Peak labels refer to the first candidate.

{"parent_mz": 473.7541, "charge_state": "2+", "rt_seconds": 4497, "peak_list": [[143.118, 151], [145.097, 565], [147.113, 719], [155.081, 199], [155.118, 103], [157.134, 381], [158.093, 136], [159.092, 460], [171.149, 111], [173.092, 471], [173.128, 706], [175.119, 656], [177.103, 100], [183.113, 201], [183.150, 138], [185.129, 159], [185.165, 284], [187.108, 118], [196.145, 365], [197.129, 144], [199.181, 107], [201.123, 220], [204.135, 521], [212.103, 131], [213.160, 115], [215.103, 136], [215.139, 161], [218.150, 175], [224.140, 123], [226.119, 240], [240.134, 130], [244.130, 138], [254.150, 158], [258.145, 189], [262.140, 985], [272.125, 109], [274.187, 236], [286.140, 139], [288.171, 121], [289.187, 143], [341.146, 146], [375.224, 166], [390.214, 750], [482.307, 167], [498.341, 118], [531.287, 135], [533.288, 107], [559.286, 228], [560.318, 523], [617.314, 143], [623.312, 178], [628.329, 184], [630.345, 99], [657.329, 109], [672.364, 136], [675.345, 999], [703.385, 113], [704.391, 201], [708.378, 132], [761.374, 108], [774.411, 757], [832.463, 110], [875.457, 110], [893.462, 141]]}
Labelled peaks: 145.097 a(2) | 147.113 y(1) | 155.081 b(2)-H2O | 159.092 imm. W | 173.092 b(2) | 187.108 y(2)-NH3 | 204.135 y(2) | 254.150 b(3)-H2O | 272.125 VN[Deamidated]G internal | 286.140 N[Deamidated]GL internal | 390.214 y(3) | 560.318 y(5) | 675.345 y(6) | 774.411 y(7) | 875.457 y(8)
Assignment: ATVN[Deamidated]GLWGK (prob. 99%)
Modifications: deamidation on N4
Formula: C43H67N11O13
Calculated mass: 945.4920 Da
Bonds covered: 7 of 8
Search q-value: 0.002
Stretches of unproven order: G5-L6

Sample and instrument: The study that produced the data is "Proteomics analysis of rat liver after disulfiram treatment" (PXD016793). Organism of origin: Rattus norvegicus. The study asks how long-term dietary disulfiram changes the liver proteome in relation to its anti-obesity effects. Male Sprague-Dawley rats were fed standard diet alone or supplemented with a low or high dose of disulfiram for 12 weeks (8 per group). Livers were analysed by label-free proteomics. The sample: strain: Sprague-Dawley; material: liver; treatment: none (standard diet alone); dose: 0 mg/kg body weight; medium: standard diet; time: 12 weeks. Protease for the digest: trypsin. MS instrument: Q Exactive | fragmentation: HCD.